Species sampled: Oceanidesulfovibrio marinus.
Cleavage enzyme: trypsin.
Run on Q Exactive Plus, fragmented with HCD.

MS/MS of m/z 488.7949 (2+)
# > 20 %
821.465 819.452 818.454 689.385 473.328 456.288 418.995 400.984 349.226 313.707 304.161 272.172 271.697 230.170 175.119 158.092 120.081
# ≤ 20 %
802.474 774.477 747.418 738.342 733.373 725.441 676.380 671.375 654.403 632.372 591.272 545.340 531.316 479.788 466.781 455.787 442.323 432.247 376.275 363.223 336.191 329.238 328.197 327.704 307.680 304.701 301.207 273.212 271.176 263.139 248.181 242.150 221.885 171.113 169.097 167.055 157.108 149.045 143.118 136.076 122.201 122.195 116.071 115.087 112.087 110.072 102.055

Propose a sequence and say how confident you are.
(+229.16)-AMVTGLR
Probability correct: 0.99

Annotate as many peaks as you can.
112.087: imm R-NH3
157.108: y1-H2O
158.092: y1-NH3
175.119: y1
230.170: intact tag
271.176: y2-NH3
273.212: a1
301.207: b1
328.197: y3-NH3
432.247: b2
479.788: p-H2O++
531.316: b3
545.340: y5
671.375: b5-H2O
676.380: y6
689.385: b5
774.477: a6
802.474: b6

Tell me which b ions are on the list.
b1, b2, b3, b5 and b6.

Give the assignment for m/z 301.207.
m/z 301.207 is due to b1, that is, the first residue (A), charge 1+.

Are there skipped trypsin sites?
It has none.